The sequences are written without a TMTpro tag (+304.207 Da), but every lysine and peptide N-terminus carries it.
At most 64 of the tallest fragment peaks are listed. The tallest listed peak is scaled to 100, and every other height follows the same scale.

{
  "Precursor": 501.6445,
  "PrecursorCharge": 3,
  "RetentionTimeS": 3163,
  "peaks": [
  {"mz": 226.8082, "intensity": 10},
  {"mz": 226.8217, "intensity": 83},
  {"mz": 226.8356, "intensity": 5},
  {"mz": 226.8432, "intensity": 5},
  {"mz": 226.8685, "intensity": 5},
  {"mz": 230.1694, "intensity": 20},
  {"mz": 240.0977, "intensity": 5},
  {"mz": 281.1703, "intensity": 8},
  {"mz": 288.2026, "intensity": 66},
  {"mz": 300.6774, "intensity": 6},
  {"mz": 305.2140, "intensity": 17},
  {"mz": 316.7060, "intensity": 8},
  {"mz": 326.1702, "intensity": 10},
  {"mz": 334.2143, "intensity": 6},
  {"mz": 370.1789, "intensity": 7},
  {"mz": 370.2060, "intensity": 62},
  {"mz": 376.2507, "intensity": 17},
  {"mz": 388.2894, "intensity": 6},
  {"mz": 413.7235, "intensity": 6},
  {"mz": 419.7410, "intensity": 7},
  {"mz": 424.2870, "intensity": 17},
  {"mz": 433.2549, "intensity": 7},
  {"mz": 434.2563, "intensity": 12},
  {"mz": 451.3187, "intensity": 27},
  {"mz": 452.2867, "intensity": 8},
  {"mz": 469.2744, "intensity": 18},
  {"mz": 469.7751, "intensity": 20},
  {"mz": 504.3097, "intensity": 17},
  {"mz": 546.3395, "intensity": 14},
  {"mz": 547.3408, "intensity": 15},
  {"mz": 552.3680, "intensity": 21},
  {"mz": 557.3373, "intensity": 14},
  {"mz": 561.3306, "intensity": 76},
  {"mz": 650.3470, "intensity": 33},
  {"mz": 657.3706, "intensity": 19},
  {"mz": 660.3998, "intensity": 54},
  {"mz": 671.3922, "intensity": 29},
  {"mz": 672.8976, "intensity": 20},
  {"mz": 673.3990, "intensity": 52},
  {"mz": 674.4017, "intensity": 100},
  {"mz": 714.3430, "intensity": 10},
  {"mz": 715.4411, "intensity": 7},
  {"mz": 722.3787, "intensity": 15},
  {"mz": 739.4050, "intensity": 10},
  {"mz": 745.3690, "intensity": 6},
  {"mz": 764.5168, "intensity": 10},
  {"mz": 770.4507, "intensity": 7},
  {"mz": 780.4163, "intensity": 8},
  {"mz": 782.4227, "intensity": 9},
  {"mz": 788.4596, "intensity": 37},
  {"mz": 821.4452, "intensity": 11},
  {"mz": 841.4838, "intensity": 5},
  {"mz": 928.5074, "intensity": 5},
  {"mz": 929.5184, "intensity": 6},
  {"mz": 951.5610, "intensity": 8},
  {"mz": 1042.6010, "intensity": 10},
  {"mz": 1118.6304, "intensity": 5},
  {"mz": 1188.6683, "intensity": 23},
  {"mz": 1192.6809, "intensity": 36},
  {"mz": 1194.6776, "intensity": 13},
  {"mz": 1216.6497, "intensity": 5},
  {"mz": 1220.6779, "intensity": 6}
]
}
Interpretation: RYDVLTK (strong)
PTMs: only the fixed ones
Error: +0.2 ppm
Protein match: YARHG domain-containing protein (Bd2480, Q6MKC2)
Order taken from the database: Y2-D3
Labelled peaks: 451.32 is y1 | 552.37 is y2 | 764.52 is y4 | 1042.60 is y6 | 739.41 is b3 | 370.21 is b3^2 | 419.74 is b4^2 | 951.56 is b5 | 722.38 is b3-NH3 | 821.45 is b4-NH3 | 305.21 is whole tag

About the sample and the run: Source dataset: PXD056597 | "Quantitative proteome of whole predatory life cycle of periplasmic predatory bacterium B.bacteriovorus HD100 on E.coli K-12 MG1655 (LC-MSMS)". Sample source (organism): Bdellovibrio bacteriovorus HD100. Conditions of this sample: strain: HD100 and K-12 MG1655; material: cell pellet; genotype: wild type; medium: Ca/HEPES buffer. The peptides result from digestion with trypsin. Spectra were acquired on Orbitrap Fusion Lumos.